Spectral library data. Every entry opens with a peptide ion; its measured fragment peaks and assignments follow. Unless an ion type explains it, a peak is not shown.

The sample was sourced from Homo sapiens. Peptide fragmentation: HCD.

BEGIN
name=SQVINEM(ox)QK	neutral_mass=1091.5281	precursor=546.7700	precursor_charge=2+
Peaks
{84.081, 13} immonium K-NH3, {86.097, 13} immonium L/I
{101.071, 5} immonium Q, {102.056, 3} immonium E
{129.102, 19} y1-H2O, {130.086, 4} y1-NH3
{147.113, 10} y1, {188.102, 4} a2
{198.088, 2} b2-H2O, {199.071, 11} b2-NH3
{216.098, 100} b2, {228.134, 3} internal QV
{257.160, 2} y2-H2O, {258.143, 5} y2-NH3
{275.171, 6} y2, {298.140, 4} b3-NH3
{315.166, 30} b3, {422.208, 6} y3
{439.222, 2} y7^2, {494.746, 3} y8-NH3^2
{551.249, 6} y4, {601.296, 4} y5-CH4SO
{665.292, 30} y5, {714.378, 9} y6-CH4SO
{778.375, 41} y6, {813.445, 11} y7-CH4SO
{877.445, 42} y7
END
How sure: secure

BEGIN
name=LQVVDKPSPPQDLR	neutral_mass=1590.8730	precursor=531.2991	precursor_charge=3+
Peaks
{171.149, 8} internal VV-CO, {175.119, 9} y1
{199.144, 6} internal VV, {214.155, 5} a2
{225.124, 21} b2-NH3, {226.119, 18} internal PQ
{242.150, 69} b2, {244.129, 34} internal DK
{288.203, 46} y2, {314.171, 6} internal VVD
{341.218, 11} b3, {343.198, 5} internal VDK
{363.201, 22} y6^2, {428.214, 3} internal DKPS
{438.199, 4} internal PPQD, {442.267, 4} internal VVDK
{455.243, 7} y8^2, {519.291, 15} y9^2
{576.804, 12} y10^2, {617.333, 2} y11-H2O^2
{622.286, 3} internal PSPPQD, {626.339, 24} y11^2
{628.342, 20} y5, {666.868, 3} y12-H2O^2
{667.369, 3} y12-H2O^2 M+1, {675.874, 76} y12^2
{725.395, 21} y6, {730.898, 3} y13-H2O^2
{731.391, 25} y13-NH3^2, {731.890, 26} y13-NH3^2 M+1
{739.903, 9} y13^2, {812.428, 8} y7
{909.481, 100} y8, {1152.603, 5} y10
END
How sure: secure

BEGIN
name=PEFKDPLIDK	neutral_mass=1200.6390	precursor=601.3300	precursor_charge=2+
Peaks
{120.081, 36} immonium F, {129.103, 72} y1-H2O
{130.086, 19} y1-NH3, {147.113, 54} y1
{199.108, 48} a2, {227.103, 72} b2
{244.130, 24} y2-H2O, {262.139, 49} y2
{357.212, 25} y3-H2O, {374.170, 15} b3
{375.222, 24} y3, {439.255, 15} internal DPLI
{543.796, 13} y9-H2O^2, {585.362, 100} y5
{599.277, 28} b5-H2O, {617.293, 41} b5
{700.390, 16} y6, {827.426, 15} b7
{828.488, 21} y7, {975.555, 48} y8
{1104.595, 14} y9
END
How sure: secure